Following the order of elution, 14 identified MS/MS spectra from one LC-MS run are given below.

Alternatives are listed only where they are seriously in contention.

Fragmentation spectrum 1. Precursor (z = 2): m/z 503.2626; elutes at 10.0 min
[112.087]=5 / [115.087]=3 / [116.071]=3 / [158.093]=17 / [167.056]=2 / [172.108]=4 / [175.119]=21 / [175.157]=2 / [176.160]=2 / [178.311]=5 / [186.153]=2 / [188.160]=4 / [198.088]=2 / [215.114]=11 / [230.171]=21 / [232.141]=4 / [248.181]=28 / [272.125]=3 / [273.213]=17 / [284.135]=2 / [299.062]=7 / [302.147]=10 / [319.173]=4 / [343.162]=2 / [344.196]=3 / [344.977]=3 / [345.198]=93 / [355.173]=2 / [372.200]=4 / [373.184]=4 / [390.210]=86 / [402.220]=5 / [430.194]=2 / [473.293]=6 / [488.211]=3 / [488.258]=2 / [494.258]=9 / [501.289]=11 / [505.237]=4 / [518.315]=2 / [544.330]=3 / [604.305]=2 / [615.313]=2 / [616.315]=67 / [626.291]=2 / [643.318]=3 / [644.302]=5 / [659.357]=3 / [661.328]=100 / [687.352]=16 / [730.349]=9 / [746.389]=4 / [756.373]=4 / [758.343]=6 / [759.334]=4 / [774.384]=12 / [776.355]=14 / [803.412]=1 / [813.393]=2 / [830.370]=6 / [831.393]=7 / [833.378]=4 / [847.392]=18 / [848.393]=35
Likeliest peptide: (+229.16)-DGVDASGR
P(correct): 0.99
Close rivals: -
Elemental formula: C37[13C]4H69N12[15N]O16 | Precursor mass error: +1.7 ppm
Interpreted peaks: 661.328 = y_7, 345.198 = b_1, 390.210 = y_4, 616.315 = b_4, 230.171 = cleaved tag, 175.119 = y_1, 158.093 = y_1-17, 687.352 = b_5, 774.384 = b_6, 215.114 = y_2-17, 501.289 = b_3, 302.147 = y_3-17, 494.258 = p-18^2, 473.293 = a_3, 112.087 = immonium R-17, 644.302 = y_7-17, 402.220 = b_2, 505.237 = y_5, 373.184 = y_4-17, 746.389 = a_6, 756.373 = b_6-18, 232.141 = y_2, 319.173 = y_3, 372.200 = y_4-18, 488.211 = y_5-17, 272.125 = int. GVD, 643.318 = y_7-18, 659.357 = a_5, 813.393 = b_7-18, 343.162 = int. GVDA, 604.305 = y_6

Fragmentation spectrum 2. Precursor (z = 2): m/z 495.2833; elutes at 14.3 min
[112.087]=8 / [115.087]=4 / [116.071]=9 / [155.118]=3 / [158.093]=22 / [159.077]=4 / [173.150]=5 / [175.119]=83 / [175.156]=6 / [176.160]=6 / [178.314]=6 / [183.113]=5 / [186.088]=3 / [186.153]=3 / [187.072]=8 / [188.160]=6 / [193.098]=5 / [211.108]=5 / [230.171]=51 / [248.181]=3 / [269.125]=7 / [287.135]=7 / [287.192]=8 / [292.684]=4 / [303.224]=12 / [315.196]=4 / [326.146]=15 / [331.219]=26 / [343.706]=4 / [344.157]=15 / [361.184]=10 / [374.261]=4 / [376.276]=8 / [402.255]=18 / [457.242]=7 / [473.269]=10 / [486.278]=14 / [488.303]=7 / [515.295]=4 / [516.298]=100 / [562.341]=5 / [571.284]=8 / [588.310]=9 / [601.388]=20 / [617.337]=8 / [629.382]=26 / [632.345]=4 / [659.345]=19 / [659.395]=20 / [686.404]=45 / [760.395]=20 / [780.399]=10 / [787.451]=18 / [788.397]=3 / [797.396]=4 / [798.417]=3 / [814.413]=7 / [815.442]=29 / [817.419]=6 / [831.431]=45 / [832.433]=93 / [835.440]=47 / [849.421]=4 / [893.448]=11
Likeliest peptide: (+229.16)-TANIGER
P(correct): 0.99
Close rivals: -
Elemental formula: C38[13C]4H73N12[15N]O14 | Precursor mass error: +1.6 ppm
Interpreted peaks: 516.298 = b_3, 175.119 = y_1, 230.171 = cleaved tag, 686.404 = b_5, 815.442 = b_6, 629.382 = b_4, 331.219 = b_1, 158.093 = y_1-17, 601.388 = a_4, 659.345 = y_6, 787.451 = a_6, 402.255 = b_2, 344.157 = y_3-17, 486.278 = p-18^2, 303.224 = a_1, 361.184 = y_3, 588.310 = y_5, 187.072 = int. GE, 112.087 = immonium R-17, 571.284 = y_5-17, 488.303 = a_3, 457.242 = y_4-17, 287.135 = y_2-17, 159.077 = int. GE-28, 374.261 = a_2, 186.088 = int. AN, 798.417 = b_6-17

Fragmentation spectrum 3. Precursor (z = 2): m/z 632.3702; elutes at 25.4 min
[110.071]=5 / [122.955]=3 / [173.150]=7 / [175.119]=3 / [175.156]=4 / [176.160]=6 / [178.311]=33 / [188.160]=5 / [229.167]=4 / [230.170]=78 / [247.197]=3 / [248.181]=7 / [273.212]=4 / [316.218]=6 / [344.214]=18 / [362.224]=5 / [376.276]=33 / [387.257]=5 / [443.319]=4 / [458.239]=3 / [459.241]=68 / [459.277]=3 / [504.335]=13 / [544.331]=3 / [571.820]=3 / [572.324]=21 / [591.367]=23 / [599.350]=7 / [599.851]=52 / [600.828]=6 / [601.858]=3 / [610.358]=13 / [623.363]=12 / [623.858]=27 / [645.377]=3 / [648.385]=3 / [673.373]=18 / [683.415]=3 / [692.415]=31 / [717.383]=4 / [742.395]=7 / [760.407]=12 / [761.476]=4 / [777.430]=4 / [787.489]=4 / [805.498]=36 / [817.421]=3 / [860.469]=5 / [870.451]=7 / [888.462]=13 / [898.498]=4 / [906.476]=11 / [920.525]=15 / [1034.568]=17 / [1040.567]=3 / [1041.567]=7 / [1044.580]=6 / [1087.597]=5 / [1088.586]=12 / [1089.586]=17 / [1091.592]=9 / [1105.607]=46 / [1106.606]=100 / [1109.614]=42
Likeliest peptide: (+229.16)-NDLTSQK(+229.16)
P(correct): 0.99
Close rivals: -
Elemental formula: C48[13C]8H96N12[15N]2O18 | Precursor mass error: +1.8 ppm | Protein: Ras-related protein RABD2b (RABD2B, Q9FPJ4) | Residues: 123-129
Interpreted peaks: 230.170 = cleaved tag, 459.241 = b_2, 805.498 = y_5, 376.276 = y_1, 692.415 = y_4, 623.858 = p-17^2, 591.367 = y_3, 572.324 = b_3, 673.373 = b_4, 344.214 = b_1, 920.525 = y_6, 888.462 = b_6, 504.335 = y_2, 623.363 = p-18^2, 760.407 = b_5, 870.451 = b_6-18, 742.395 = b_5-18, 316.218 = a_1, 860.469 = a_6, 787.489 = y_5-18, 645.377 = a_4, 544.331 = a_3

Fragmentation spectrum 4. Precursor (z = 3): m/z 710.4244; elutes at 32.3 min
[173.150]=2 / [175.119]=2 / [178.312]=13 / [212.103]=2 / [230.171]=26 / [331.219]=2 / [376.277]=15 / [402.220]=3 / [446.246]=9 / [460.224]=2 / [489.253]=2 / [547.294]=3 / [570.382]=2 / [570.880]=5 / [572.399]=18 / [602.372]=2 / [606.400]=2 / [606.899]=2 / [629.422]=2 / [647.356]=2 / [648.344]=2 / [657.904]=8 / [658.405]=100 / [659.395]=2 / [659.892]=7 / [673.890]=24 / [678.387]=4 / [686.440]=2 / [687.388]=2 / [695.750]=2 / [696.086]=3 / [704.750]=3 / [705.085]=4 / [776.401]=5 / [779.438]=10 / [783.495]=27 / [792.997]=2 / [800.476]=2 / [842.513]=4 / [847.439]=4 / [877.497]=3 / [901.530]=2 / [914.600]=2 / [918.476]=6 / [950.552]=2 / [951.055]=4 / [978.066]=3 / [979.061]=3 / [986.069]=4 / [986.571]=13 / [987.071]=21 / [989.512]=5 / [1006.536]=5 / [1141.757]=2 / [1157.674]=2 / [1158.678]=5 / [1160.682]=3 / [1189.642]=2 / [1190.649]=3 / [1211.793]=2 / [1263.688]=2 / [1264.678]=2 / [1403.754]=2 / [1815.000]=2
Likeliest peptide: (+229.16)-TDTTQAAAK(+229.16)PNPVK(+229.16)
P(correct): 0.99
Close rivals: -
Elemental formula: C85[13C]12H164N21[15N]3O28 | Precursor mass error: +2.5 ppm
Interpreted peaks: 783.495 = y_5, 230.171 = cleaved tag, 673.890 = b_9^2, 572.399 = y_3, 376.277 = y_1, 779.438 = b_11^2, 446.246 = b_2, 918.476 = b_7, 989.512 = b_8, 776.401 = b_5, 570.880 = y_6^2, 705.085 = p-17^3 isotope, 847.439 = b_6, 842.513 = y_12^2, 877.497 = b_13^2, 547.294 = b_3, 704.750 = p-17^3, 686.440 = y_4, 606.899 = y_7^2 isotope, 648.344 = b_4, 606.400 = y_7^2, 331.219 = b_1, 1211.793 = y_7

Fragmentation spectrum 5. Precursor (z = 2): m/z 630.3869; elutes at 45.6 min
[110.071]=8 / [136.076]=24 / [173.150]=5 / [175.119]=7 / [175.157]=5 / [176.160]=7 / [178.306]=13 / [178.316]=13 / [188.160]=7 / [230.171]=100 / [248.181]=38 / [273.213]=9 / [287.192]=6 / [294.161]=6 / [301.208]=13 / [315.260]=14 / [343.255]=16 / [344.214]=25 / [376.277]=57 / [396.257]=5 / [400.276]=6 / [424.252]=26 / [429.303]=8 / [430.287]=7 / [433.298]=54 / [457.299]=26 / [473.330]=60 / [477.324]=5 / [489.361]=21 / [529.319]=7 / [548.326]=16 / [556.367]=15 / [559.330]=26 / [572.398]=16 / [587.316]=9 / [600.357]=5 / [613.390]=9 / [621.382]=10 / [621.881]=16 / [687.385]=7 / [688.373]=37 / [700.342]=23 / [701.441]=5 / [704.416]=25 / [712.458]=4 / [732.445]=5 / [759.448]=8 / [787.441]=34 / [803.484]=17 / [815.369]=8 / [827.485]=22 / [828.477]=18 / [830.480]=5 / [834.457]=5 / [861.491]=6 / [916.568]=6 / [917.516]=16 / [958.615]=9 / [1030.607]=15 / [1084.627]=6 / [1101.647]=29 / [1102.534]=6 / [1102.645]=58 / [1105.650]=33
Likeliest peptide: (+229.16)-NLVGVDGK(+229.16)
P(correct): 0.90
Close rivals: (+229.16)-LSEEVPK(+229.16) 0.05
Another sequence also explains some of the peaks.
Elemental formula: C50[13C]8H100N12[15N]2O16 | Precursor mass error: -4.6 ppm
Interpreted peaks, taking the likeliest candidate: 230.171 = cleaved tag, 376.277 = y_1, 433.298 = y_2, 457.299 = b_2, 344.214 = b_1, 704.416 = y_5, 827.485 = b_6, 803.484 = y_6, 548.326 = y_3, 621.881 = p-17^2, 556.367 = b_3, 621.382 = p-18^2, 613.390 = b_4, 429.303 = a_2, 687.385 = y_5-17, 916.568 = y_7, 712.458 = b_5

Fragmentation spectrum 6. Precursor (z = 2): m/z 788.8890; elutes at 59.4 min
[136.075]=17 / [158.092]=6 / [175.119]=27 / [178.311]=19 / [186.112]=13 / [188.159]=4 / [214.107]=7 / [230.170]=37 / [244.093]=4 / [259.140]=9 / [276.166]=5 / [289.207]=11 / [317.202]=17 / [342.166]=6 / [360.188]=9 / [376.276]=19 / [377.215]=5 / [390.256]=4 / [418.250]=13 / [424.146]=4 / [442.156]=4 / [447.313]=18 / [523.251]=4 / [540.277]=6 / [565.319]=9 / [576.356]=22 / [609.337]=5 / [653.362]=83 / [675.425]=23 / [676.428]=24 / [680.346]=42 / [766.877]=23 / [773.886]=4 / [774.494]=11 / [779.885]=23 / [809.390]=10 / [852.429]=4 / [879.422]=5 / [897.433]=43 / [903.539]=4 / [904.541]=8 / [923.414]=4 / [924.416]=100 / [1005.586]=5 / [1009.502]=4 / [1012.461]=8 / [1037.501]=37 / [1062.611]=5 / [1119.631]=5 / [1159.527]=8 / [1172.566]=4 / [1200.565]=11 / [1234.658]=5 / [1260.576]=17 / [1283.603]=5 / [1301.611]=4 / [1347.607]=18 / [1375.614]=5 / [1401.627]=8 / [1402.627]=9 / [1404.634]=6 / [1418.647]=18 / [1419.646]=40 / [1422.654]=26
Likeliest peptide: (+229.16)-STFDEDLYTTR
P(correct): 0.99
Close rivals: -
Elemental formula: C66[13C]4H106N15[15N]O25 | Precursor mass error: +0.9 ppm
Interpreted peaks: 924.416 = b_6, 653.362 = y_5, 897.433 = y_7, 680.346 = b_4, 1037.501 = b_7, 230.170 = cleaved tag, 175.119 = y_1, 779.885 = p-18^2, 136.075 = immonium Y, 317.202 = b_1, 1260.576 = y_10, 418.250 = b_2, 1200.565 = b_8, 289.207 = a_1, 809.390 = b_5, 565.319 = b_3, 360.188 = y_3-17, 259.140 = y_2-17, 1012.461 = y_8, 1159.527 = y_9, 540.277 = y_4, 158.092 = y_1-17, 377.215 = y_3, 1283.603 = b_9-18, 276.166 = y_2, 879.422 = y_7-18, 1009.502 = a_7, 390.256 = a_2, 1172.566 = a_8, 1301.611 = b_9, 523.251 = y_4-17

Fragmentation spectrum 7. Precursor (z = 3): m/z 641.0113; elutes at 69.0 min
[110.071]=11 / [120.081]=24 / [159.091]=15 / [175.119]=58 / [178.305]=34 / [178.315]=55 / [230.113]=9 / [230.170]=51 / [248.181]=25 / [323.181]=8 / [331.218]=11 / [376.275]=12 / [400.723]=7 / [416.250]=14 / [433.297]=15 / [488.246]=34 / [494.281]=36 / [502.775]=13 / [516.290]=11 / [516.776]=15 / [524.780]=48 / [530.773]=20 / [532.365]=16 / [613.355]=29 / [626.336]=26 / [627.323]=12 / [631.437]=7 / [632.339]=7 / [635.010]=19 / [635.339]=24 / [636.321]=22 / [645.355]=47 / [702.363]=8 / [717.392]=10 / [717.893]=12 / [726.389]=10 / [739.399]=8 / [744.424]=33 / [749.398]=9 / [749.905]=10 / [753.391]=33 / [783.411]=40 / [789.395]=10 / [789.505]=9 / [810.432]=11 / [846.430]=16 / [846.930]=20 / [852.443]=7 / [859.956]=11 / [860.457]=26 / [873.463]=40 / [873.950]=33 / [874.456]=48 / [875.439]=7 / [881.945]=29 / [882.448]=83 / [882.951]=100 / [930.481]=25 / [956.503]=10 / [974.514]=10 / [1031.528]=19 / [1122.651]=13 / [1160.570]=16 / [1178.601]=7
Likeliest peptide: (+229.16)-WTQVETFGVRPSER
P(correct): 0.99
Close rivals: -
Elemental formula: C83[13C]4H134N23[15N]O25 | Precursor mass error: +3.3 ppm
Interpreted peaks: 175.119 = y_1, 230.170 = cleaved tag, 874.456 = b_13^2 isotope, 524.780 = y_9^2, 645.355 = b_3, 873.463 = b_5, 783.411 = y_7-17, 488.246 = y_4, 744.424 = b_4, 873.950 = b_13^2, 753.391 = y_13^2, 626.336 = y_5-18, 930.481 = y_8-17, 120.081 = immonium F, 635.339 = p-17^3, 635.010 = p-18^3, 1031.528 = y_9-17, 1160.570 = y_10-17, 159.091 = immonium W, 416.250 = b_1, 717.893 = b_10^2 isotope, 627.323 = y_5-17, 974.514 = b_6, 717.392 = b_10^2, 956.503 = b_6-18, 726.389 = y_6-17, 230.113 = int. TQ, 400.723 = y_7^2, 1178.601 = b_8

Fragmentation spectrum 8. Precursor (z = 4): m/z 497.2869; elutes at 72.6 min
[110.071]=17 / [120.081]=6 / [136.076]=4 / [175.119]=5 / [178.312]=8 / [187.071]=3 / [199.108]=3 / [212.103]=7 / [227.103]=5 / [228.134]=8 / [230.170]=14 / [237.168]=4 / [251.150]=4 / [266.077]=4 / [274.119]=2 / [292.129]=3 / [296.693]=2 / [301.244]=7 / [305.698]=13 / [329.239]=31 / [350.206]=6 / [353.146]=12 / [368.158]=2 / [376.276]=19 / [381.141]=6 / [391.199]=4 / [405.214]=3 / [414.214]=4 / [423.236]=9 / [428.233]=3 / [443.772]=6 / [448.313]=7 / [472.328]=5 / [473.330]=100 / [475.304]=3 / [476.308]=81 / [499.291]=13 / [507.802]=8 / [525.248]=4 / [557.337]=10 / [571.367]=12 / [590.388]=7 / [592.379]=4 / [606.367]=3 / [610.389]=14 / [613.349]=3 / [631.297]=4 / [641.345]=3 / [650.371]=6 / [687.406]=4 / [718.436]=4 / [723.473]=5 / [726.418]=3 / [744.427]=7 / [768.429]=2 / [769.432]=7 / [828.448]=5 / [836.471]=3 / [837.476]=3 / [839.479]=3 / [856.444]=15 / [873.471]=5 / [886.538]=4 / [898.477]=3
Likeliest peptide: (+229.16)-VFPNGEVQYLHPK(+229.16)
P(correct): 0.99
Close rivals: -
Elemental formula: C88[13C]8H146N20[15N]2O23 | Precursor mass error: +2.2 ppm
Interpreted peaks: 473.330 = y_2, 476.308 = b_2, 329.239 = b_1, 376.276 = y_1, 110.071 = immonium H, 856.444 = b_6-17, 230.170 = cleaved tag, 610.389 = y_3, 305.698 = y_3^2, 499.291 = y_6-17^2, 557.337 = y_7^2, 507.802 = y_6^2, 228.134 = int. VQ, 744.427 = b_5, 301.244 = a_1, 212.103 = int. PN, 448.313 = a_2, 443.772 = y_5^2, 120.081 = immonium F, 650.371 = y_9^2, 873.471 = b_6, 723.473 = y_4, 592.379 = y_3-18, 391.199 = int. VQY, 687.406 = b_4, 251.150 = int. LH, 414.214 = int. YLH, 237.168 = y_2^2, 886.538 = y_5, 136.076 = immonium Y, 292.129 = int. QY, 187.071 = int. GE, 613.349 = y_8-17^2, 726.418 = b_5-18, 405.214 = int. QYL

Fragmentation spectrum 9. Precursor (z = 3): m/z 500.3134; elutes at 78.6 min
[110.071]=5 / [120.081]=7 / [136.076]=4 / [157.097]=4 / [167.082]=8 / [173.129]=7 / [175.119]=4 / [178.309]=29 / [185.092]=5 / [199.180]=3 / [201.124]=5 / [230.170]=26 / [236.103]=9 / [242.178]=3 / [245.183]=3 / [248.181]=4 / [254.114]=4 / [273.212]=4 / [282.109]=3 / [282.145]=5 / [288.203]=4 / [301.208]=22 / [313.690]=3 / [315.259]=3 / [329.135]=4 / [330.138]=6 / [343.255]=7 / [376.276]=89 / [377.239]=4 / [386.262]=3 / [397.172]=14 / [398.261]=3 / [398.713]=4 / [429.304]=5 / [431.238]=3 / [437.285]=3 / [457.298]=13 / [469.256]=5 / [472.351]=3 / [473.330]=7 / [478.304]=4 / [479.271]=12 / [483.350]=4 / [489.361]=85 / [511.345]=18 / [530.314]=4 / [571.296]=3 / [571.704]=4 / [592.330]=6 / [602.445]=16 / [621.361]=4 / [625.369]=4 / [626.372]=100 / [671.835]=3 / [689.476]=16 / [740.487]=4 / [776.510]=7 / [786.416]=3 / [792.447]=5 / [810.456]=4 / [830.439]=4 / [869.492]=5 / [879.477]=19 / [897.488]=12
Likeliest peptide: (+229.16)-APIDPSSLIK(+229.16)
P(correct): 0.99
Close rivals: -
Elemental formula: C63[13C]8H121N13[15N]2O19 | Precursor mass error: +0.8 ppm
Interpreted peaks: 626.372 = b_4, 376.276 = y_1, 489.361 = y_2, 230.170 = cleaved tag, 301.208 = b_1, 879.477 = b_7-18, 511.345 = b_3, 602.445 = y_3, 689.476 = y_4, 897.488 = b_7, 167.082 = int. PS-18, 776.510 = y_5, 173.129 = int. SL-28, 185.092 = int. PS, 792.447 = b_6-18, 201.124 = int. SL, 869.492 = a_7, 273.212 = a_1, 483.350 = a_3, 157.097 = int. PS-28, 810.456 = b_6, 437.285 = y_6^2, 245.183 = y_2^2, 398.261 = b_2

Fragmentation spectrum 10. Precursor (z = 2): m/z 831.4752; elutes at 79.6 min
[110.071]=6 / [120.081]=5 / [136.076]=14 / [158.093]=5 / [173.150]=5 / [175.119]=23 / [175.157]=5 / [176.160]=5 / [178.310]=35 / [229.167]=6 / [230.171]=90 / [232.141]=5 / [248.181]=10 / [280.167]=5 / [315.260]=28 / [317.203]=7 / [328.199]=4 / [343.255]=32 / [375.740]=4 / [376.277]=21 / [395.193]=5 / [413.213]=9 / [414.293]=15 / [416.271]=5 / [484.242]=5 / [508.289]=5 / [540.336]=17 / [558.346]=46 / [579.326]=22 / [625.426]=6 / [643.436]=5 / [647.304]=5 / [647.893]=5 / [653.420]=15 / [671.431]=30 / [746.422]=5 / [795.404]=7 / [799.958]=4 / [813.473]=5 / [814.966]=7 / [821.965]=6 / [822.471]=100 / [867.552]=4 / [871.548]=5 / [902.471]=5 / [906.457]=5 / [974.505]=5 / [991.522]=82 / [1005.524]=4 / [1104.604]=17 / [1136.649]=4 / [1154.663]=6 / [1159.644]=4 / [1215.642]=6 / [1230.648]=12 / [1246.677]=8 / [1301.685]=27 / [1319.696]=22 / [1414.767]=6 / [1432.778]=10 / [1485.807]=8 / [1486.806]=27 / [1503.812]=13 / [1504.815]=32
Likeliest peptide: (+229.16)-SVSTAASSLVQNLR
P(correct): 0.90
Close rivals: -
Elemental formula: C67[13C]4H125N20[15N]O24 | Precursor mass error: +2.9 ppm
Interpreted peaks: 822.471 = p-18^2, 230.171 = cleaved tag, 175.119 = y_1, 1246.677 = y_12, 317.203 = b_1, 902.471 = b_8-18, 158.093 = y_1-17, 416.271 = b_2, 746.422 = b_6, 1159.644 = y_11

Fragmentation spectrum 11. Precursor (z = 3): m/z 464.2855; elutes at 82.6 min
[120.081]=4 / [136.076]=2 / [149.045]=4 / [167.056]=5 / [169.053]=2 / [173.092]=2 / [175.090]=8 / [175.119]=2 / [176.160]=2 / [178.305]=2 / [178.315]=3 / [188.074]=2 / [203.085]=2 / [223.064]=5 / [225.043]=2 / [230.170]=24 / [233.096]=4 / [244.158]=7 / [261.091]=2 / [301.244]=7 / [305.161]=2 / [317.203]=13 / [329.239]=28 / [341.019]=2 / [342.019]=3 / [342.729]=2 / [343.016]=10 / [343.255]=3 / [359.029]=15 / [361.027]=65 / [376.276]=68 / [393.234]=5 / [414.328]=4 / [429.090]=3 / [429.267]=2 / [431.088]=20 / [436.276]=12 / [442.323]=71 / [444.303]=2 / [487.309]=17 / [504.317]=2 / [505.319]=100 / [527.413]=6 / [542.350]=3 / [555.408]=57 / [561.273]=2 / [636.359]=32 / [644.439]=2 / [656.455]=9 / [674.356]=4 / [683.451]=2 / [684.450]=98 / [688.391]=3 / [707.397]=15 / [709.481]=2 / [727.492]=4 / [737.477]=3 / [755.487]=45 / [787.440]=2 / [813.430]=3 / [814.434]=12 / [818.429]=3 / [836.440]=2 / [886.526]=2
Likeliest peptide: (+229.16)-VLIEAMEK(+229.16)
P(correct): 0.99
Close rivals: -
Elemental formula: C57[13C]8H113N11[15N]2O17S | Precursor mass error: +2.8 ppm | Protein: Large ribosomal subunit protein eL14z (RPL14A, Q9SIM4) | Residues: 70-77
Interpreted peaks: 505.319 = y_2, 684.450 = b_4, 442.323 = b_2, 376.276 = y_1, 555.408 = b_3, 755.487 = b_5, 636.359 = y_3, 329.239 = b_1, 230.170 = cleaved tag, 487.309 = y_2-18, 707.397 = y_4, 656.455 = a_4, 175.090 = int. AM-28, 244.158 = y_2-18^2, 301.244 = a_1, 527.413 = a_3, 414.328 = a_2, 727.492 = a_5, 233.096 = int. ME-28, 737.477 = b_5-18, 818.429 = y_5-18, 836.440 = y_5, 261.091 = int. ME, 203.085 = int. AM, 886.526 = b_6

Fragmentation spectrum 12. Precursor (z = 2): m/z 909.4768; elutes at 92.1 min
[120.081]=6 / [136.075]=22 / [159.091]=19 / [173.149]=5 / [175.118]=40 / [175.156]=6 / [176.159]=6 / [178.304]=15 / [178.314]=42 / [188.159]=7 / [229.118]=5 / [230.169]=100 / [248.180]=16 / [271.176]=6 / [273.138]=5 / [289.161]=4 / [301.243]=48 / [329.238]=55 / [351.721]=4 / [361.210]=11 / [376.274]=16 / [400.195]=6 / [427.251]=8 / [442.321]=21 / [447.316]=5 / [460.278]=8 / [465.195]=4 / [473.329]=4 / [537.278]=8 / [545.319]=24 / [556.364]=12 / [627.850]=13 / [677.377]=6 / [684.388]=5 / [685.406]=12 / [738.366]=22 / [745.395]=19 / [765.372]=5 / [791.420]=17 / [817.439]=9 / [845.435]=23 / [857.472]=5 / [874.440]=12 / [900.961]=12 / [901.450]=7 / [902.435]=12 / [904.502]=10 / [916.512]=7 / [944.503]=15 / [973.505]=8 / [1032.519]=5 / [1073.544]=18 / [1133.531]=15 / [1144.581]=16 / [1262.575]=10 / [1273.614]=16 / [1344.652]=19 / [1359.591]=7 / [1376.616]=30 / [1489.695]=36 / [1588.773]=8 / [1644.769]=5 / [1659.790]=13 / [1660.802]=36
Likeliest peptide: (+229.16)-VLNEC(+57.02)VEAEAWLR
P(correct): 0.99
Close rivals: -
Elemental formula: C77[13C]4H129N20[15N]O24S | Precursor mass error: +2.5 ppm
Interpreted peaks: 230.169 = cleaved tag, 329.238 = b_1, 301.243 = a_1, 175.118 = y_1, 1489.695 = y_12, 1376.616 = y_11, 545.319 = y_4, 845.435 = b_5, 442.321 = b_2, 745.395 = y_6, 1344.652 = b_10, 159.091 = immonium W, 1073.544 = b_7, 1144.581 = b_8, 1273.614 = b_9, 1133.531 = y_9, 944.503 = b_6, 556.364 = b_3, 900.961 = p-17^2, 685.406 = b_4, 874.440 = y_7, 1262.575 = y_10, 817.439 = a_5, 973.505 = y_8, 916.512 = a_6, 1359.591 = y_11-17, 271.176 = y_2-17, 229.118 = int. VE

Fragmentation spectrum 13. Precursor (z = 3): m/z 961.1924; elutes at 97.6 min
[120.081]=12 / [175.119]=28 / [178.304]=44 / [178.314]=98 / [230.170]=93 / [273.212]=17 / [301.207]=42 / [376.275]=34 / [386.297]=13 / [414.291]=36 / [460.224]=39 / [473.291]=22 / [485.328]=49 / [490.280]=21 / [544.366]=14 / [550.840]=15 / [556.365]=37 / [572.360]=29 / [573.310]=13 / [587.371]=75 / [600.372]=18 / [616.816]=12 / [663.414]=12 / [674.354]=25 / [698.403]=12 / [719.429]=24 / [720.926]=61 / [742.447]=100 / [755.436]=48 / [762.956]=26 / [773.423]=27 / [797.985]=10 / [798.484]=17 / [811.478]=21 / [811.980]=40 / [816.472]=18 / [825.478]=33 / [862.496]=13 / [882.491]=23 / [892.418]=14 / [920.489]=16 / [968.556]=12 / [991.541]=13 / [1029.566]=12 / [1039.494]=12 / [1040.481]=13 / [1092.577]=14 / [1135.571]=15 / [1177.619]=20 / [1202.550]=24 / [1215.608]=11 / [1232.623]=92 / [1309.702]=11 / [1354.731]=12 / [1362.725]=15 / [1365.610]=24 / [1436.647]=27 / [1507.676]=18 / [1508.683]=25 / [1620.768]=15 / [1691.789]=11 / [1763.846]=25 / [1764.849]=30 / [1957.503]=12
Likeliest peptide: (+229.16)-DDITVFTALSK(+229.16)PPTSEFVNVSR
P(correct): 0.90
Close rivals: -
Elemental formula: C124[13C]8H211N29[15N]2O40 | Precursor mass error: -2.9 ppm
Interpreted peaks: 230.170 = cleaved tag, 1232.623 = y_11, 460.224 = b_2, 825.478 = b_11^2, 175.119 = y_1, 773.423 = b_5, 674.354 = b_4, 816.472 = b_11-18^2, 920.489 = b_6, 1135.571 = y_10, 1092.577 = b_8, 573.310 = b_3, 120.081 = immonium F, 616.816 = y_11^2, 1215.608 = y_11-17
Probable co-eluting peptide: (+229.16)-ALAAYYFGSEEAMIR, 2+, precursor 960.99. Ions: 414.291 = b_2, 485.328 = b_3, 490.280 = y_4, 556.365 = b_4, 719.429 = b_5, 882.491 = b_6, 892.418 = y_8, 1029.566 = b_7, 1202.550 = y_10, 1365.610 = y_11, 1436.647 = y_12, 1507.676 = y_13, 1620.768 = y_14

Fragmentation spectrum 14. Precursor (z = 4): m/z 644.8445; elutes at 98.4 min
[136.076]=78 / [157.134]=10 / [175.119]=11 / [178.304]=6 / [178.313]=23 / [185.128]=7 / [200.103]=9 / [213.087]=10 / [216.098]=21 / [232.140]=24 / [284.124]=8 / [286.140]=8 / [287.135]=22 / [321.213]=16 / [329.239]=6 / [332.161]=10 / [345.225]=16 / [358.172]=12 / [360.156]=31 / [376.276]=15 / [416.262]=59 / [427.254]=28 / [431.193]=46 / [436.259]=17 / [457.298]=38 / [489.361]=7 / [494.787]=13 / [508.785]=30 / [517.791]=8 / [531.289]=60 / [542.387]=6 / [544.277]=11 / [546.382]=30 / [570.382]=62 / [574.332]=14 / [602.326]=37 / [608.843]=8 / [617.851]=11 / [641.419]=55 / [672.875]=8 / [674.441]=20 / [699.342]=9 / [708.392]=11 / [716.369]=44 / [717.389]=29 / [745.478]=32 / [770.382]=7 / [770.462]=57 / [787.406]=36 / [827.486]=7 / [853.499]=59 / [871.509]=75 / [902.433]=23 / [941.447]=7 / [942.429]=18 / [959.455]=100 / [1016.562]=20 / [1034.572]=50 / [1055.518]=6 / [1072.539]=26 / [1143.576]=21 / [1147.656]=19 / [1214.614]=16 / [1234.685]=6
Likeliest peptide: (+229.16)-VQLAETYLSQAALGDANADAIGR
P(correct): 0.99
Close rivals: -
Elemental formula: C108[13C]4H183N30[15N]O38 | Precursor mass error: +1.7 ppm
Interpreted peaks: 959.455 = y_10, 136.076 = immonium Y, 871.509 = b_6, 570.382 = b_3, 531.289 = y_5, 416.262 = y_4, 853.499 = b_6-18, 770.462 = b_5, 641.419 = b_4, 1034.572 = b_7, 716.369 = y_7, 457.298 = b_2, 602.326 = y_6, 787.406 = y_8, 1072.539 = y_11, 232.140 = y_2, 902.433 = y_9, 287.135 = int. SQA, 216.098 = int. SQ, 1143.576 = y_12, 1016.562 = b_7-18, 1147.656 = b_8, 942.429 = y_10-17, 345.225 = y_3, 1214.614 = y_13, 358.172 = int. SQAA, 175.119 = y_1, 157.134 = int. LA-28, 699.342 = y_7-17, 200.103 = int. QA, 286.140 = int. LGD, 185.128 = int. LA, 941.447 = y_10-18, 770.382 = y_8-17, 1055.518 = y_11-17, 1234.685 = b_9, 329.239 = b_1, 542.387 = a_3

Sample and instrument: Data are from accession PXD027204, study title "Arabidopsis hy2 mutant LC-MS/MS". The sample material stems from Arabidopsis thaliana. The study asks how the phytochromobilin synthase gene HY2 takes part in the salt stress response of Arabidopsis. Seedlings of wild type (Col-4) and the hy2 mutant were treated with 200 mM NaCl or water (mock) for 5 h. Proteins were compared by TMT6-labelled quantitative proteomics with peptide pre-fractionation. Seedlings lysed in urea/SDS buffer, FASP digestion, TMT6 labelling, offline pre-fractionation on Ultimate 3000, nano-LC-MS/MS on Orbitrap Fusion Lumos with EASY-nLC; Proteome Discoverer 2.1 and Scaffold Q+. The sample: strain: Col-4; material: seedlings; genotype: wild type; medium: half-strength Murashige and Skoog, 1% sucrose, agar; fraction: 5. The protease here was trypsin. Instrument used: Orbitrap Fusion Lumos. Fragmentation used: HCD.